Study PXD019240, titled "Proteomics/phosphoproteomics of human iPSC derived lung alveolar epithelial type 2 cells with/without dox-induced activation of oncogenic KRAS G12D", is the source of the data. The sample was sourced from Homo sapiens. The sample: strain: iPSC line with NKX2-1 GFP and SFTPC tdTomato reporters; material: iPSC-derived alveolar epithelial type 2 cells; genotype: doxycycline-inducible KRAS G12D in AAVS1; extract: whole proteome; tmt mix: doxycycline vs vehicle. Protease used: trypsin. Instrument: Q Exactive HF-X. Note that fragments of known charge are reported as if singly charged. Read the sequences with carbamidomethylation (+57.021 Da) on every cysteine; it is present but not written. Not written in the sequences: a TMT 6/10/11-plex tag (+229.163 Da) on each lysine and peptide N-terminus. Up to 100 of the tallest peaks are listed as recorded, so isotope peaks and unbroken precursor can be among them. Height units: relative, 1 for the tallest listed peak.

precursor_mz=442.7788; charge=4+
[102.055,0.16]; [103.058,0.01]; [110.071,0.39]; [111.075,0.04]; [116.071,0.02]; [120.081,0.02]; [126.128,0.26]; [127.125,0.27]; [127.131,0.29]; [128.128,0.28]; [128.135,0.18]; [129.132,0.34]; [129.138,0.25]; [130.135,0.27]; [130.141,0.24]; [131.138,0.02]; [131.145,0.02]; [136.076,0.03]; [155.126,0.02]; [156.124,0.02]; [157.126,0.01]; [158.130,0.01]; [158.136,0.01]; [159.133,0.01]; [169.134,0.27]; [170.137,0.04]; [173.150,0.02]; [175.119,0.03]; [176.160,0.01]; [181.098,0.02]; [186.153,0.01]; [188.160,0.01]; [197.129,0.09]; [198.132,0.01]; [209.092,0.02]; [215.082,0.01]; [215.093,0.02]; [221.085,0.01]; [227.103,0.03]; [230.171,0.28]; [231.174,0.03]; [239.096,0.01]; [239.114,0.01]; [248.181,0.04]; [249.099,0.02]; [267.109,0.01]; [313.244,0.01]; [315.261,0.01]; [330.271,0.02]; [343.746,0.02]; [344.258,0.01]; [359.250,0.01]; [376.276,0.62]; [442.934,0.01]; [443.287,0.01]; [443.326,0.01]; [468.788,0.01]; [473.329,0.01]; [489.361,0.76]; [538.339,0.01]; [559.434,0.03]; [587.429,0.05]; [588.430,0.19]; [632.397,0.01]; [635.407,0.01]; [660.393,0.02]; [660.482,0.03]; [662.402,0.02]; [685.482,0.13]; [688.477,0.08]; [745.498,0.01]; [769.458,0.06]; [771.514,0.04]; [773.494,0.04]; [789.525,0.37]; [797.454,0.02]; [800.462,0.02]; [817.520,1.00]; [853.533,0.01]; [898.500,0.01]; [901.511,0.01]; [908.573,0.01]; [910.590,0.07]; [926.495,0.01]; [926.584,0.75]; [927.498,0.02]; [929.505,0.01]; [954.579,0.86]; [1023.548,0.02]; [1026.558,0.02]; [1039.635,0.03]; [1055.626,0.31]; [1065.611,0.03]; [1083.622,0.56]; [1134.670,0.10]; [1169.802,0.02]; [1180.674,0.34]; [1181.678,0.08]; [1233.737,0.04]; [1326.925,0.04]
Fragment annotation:
y1 +K: 376.276
y2 +I: 489.361
y3 +V: 588.430
y4 +P: 685.482
b1 +K: 587.429
b2 +T: 688.477
b3 +E: 817.520
b4 +H: 954.579
b5 +E: 1083.622
b6 +P: 1180.674
y1-NH3: 359.250
b4-H2O++: 468.788
b5-H2O: 1065.611
a1: 559.434
a2: 660.482
a3: 789.525
a4: 926.584
a5: 1055.626
internal-PV-CO: 169.134
internal-PV: 197.129
internal-EP-H2O: 209.092
internal-EP: 227.103
internal-EH-CO: 239.114
internal-EH-H2O: 249.099
internal-EH: 267.109
immonium E: 102.055
immonium H: 110.071
whole tag: 230.171
reporter ion: 126.128
reporter ion: 127.125
reporter ion: 127.131
reporter ion: 128.128
reporter ion: 128.135
reporter ion: 129.132
reporter ion: 129.138
reporter ion: 130.135
reporter ion: 130.141
reporter ion: 131.138
reporter ion: 131.145
immonium E iso1: 103.058
immonium H iso1: 111.075
internal-PV-CO iso1: 170.137
internal-PV iso1: 198.132
whole tag iso1: 231.174
b6 iso1: 1181.678
Best hit: KTEHEPVIK (0.99)
Chemical formula: C72[13C]12H141N16[15N]3O21 | Theoretical neutral mass: 1767.0863 Da | Matched intensity: 90% | Backbone bonds with an ion: 8 of 8 | Organism: Homo sapiens